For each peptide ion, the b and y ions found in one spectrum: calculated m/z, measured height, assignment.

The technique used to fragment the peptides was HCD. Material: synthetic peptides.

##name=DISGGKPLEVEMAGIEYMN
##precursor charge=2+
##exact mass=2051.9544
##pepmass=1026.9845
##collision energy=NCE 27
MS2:
133.061 2141 (y1)
229.118 3281 (b2)
264.101 6655 (y2)
316.150 3796 (b3)
427.165 5820 (y3)
430.193 1070 (b5)
556.207 2553 (y4)
558.288 1669 (b6)
563.293 2217 (b11++)
628.813 3405 (b12++)
664.332 3711 (b13++)
692.842 9999 (b14++)
726.313 950 (y6)
749.385 4406 (b15++)
768.425 1795 (b8)
813.906 2978 (b16++)
895.438 1893 (b17++)
897.468 2800 (b9)
996.536 2964 (b10)
1125.579 3628 (b11)
1256.619 2445 (b12)
1327.656 3027 (b13)
1384.678 2868 (b14)

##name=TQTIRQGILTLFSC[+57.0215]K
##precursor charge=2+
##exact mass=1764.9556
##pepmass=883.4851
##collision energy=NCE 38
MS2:
147.113 5395 (y1)
230.114 3579 (b2)
307.143 9999 (y2)
331.161 1379 (b3)
394.175 7763 (y3)
449.759 1344 (b8++)
506.301 1451 (b9++)
541.244 3828 (y4)
556.825 1205 (b10++)
600.346 1597 (b5)
654.328 1739 (y5)
755.376 1033 (y6)
785.426 2234 (b7)
868.460 1244 (y7)
898.510 5395 (b8)
1011.595 3532 (b9)
1112.642 4565 (b10)
1225.726 3193 (b11)
1372.795 1767 (b12)

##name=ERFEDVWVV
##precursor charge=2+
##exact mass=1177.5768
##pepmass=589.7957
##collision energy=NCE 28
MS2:
118.086 626 (y1)
217.155 1970 (y2)
286.151 641 (b2)
481.722 384 (b7++)
677.289 1346 (b5)
776.357 5317 (b6)
962.437 9999 (b7)
1061.505 1369 (b8)

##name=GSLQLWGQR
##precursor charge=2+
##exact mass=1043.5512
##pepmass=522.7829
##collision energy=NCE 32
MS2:
145.061 304 (b2)
175.119 1429 (y1)
258.145 746 (b3)
273.643 216 (y4++)
303.178 441 (y2)
330.185 66 (y5++)
360.199 4975 (y3)
386.203 904 (b4)
394.214 176 (y6++)
450.756 219 (y7++)
499.287 396 (b5)
546.278 9999 (y4)
659.362 8817 (y5)
685.367 211 (b6)
742.388 40 (b7)
787.421 4926 (y6)
900.505 638 (y7)

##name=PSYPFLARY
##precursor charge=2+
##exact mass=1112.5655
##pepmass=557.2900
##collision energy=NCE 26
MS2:
182.081 148 (y1)
185.092 3020 (b2)
335.190 54 (y5++)
338.182 133 (y2)
348.155 2602 (b3)
383.716 1345 (y6++)
409.219 415 (y3)
445.208 176 (b4)
465.248 2590 (y7++)
466.753 401 (b8++)
508.764 11 (y8++)
522.303 348 (y4)
592.277 70 (b5)
669.372 771 (y5)
705.361 73 (b6)
766.425 9999 (y6)
776.398 32 (b7)
929.488 1897 (y7)
932.499 27 (b8)
1016.520 1844 (y8)

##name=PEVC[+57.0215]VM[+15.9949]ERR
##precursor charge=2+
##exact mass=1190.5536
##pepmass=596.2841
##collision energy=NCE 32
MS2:
175.119 8837 (y1)
227.103 9999 (b2)
326.171 4480 (b3)
331.220 8027 (y2)
433.702 722 (y6++)
460.263 713 (y3)
483.236 5458 (y7++)
486.202 2142 (b4)
547.758 1296 (y8++)
585.270 1159 (b5)
732.305 399 (b6)
861.348 887 (b7)
965.466 701 (y7)
1017.449 1310 (b8)

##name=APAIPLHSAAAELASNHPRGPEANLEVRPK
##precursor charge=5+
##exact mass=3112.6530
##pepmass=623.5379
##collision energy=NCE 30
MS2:
147.113 1136 (y1)
169.097 9999 (b2)
240.134 2973 (b3)
244.166 1021 (y2)
350.711 381 (b7++)
353.218 1526 (b4)
371.235 719 (y6++)
394.227 869 (b8++)
400.267 317 (y3)
429.745 911 (b9++)
463.775 430 (y8++)
465.264 759 (b10++)
499.335 2907 (y4)
551.290 674 (b17+++)
565.304 891 (b12++)
571.976 629 (y15+++)
600.987 1045 (y16+++)
605.333 1509 (y11++)
624.666 5927 (y17+++)
628.378 2369 (y5)
662.361 2015 (y18+++)
705.375 1440 (y19+++)
729.054 825 (y20+++)
730.047 930 (b22+++)
731.910 4160 (y13++)
741.462 879 (y6)
752.733 1814 (y21+++)
753.726 764 (b23+++)
776.412 2070 (y22+++)
800.439 2221 (y14++)
805.423 3359 (y23+++)
829.435 685 (b25+++)
851.109 1373 (y24+++)
857.461 1715 (y15++)
900.977 1979 (y16++)
921.155 2030 (y26+++)
936.495 1378 (y17++)

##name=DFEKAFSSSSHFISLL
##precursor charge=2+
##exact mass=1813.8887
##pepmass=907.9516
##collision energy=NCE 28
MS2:
132.102 208 (y1)
245.186 984 (y2)
263.103 3405 (b2)
332.218 568 (y3)
392.145 2091 (b3)
445.302 273 (y4)
520.240 828 (b4)
591.277 3225 (b5)
592.370 369 (y5)
612.270 8910 (b11++)
685.804 9999 (b12++)
712.383 666 (y13++)
729.429 718 (y6)
738.346 1920 (b6)
742.346 5292 (b13++)
785.862 4899 (b14++)
816.461 328 (y7)
825.378 731 (b7)
842.404 1417 (b15++)
850.438 404 (y15++)
903.493 218 (y8)
912.410 226 (b8)
990.525 624 (y9)
999.442 160 (b9)
1077.557 1566 (y10)
1086.474 837 (b10)
1223.533 1242 (b11)
1224.626 1942 (y11)
1295.663 2018 (y12)
1370.601 809 (b12)
1423.758 509 (y13)
1483.685 750 (b13)
1552.801 179 (y14)
1570.717 160 (b14)